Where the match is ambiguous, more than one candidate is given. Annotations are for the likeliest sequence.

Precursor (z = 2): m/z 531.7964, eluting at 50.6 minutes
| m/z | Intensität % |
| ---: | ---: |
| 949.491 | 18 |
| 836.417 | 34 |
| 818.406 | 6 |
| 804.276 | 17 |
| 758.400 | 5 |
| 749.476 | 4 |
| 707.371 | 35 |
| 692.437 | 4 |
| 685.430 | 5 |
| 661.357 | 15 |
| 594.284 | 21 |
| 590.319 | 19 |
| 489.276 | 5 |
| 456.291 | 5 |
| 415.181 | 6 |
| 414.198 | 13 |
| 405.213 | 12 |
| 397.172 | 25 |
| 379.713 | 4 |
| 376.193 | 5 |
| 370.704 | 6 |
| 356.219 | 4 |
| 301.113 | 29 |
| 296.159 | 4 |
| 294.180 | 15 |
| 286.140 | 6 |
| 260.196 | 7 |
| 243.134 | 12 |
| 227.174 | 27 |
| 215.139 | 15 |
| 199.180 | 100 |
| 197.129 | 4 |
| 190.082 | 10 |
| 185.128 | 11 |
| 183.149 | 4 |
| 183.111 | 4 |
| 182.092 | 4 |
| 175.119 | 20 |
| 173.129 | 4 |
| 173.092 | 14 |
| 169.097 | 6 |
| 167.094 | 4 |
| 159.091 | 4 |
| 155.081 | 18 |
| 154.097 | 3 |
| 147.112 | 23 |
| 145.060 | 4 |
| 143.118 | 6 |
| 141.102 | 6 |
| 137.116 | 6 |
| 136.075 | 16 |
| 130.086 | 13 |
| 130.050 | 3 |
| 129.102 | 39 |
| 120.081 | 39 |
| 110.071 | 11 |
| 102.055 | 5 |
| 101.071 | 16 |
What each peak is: 101.071 [immonium Q], 102.055 [immonium E], 120.081 [immonium F], 129.102 [y1-H2O], 130.086 [y1-NH3], 147.112 [y1], 199.180 [a2], 215.139 [internal LE-CO], 227.174 [b2], 243.134 [internal LE], 286.140 [internal LD[Carbamidomethyl]], 294.180 [y2], 301.113 [internal D[Carbamidomethyl]Q], 356.219 [b3], 397.172 [internal ELD[Carbamidomethyl]-H2O], 405.213 [y3-NH3], 414.198 [internal LD[Carbamidomethyl]Q], 415.181 [internal ELD[Carbamidomethyl]], 594.284 [y4], 707.371 [y5], 818.406 [y6-H2O], 836.417 [y6], 949.491 [y7]
Best candidate: ILELD[Carbamidomethyl]QFK, 0.75 / something else, 0.25
Neutral mass: 1061.578 Da

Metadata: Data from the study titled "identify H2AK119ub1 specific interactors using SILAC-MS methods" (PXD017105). The specimen is from Homo sapiens. Conditions of this sample: strain: HEK293T; material: nuclear extract pull-down; extract: mononucleosome pull-down, in-gel digest; bait: H2AK119ub1 mononucleosome and unmodified H2A mononucleosome mixed. Protein digestion was performed with trypsin. Acquisition details: instrument Q Exactive, fragmentation HCD.